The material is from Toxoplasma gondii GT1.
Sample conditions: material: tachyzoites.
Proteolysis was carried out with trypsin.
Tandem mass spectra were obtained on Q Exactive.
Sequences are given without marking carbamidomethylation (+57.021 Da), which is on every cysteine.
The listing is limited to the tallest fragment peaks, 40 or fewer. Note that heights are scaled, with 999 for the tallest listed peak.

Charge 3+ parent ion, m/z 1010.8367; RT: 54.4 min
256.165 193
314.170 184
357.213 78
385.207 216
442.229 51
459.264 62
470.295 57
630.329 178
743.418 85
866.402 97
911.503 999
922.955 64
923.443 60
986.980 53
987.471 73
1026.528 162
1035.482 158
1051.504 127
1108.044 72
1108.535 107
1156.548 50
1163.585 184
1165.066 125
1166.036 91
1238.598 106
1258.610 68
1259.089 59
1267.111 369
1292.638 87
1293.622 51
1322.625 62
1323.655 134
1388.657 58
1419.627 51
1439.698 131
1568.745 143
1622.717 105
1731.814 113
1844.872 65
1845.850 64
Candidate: ALAELGFNLEQLYEFEHDPALGNGGLGR [99%]
Modifications: none; Calculated monoisotopic mass: 3029.4883 Da; Mass error: -0.0 ppm; Share of listed intensity explained: 80%; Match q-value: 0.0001; Protein match: Alpha-1,4 glucan phosphorylase (TGGT1_310670, S7UT34); Protein's organism: Toxoplasma gondii; Precursor neutral mass: 3029.488 Da; Order not fixed by the main ion series: A1-A3, P19-A20, G22-N23, G24-R28
Fragment annotation: {"256.17": "b3", "314.17": "internal-LAE", "357.21": "a4", "385.21": "b4", "459.26": "y5", "630.33": "y7", "743.42": "y8", "866.40": "y16 2+", "911.50": "y10", "922.96": "y17 2+", "986.98": "y18 2+", "1026.53": "y11", "1051.50": "y19 2+", "1108.04": "y20 2+", "1156.55": "y21-NH3 2+", "1163.59": "y12", "1165.07": "y21 2+", "1238.60": "y22 2+", "1258.61": "y23-NH3 2+", "1267.11": "y23 2+", "1292.64": "y13", "1323.66": "y24 2+", "1439.70": "y14", "1568.75": "y15", "1731.81": "y16", "1844.87": "y17"}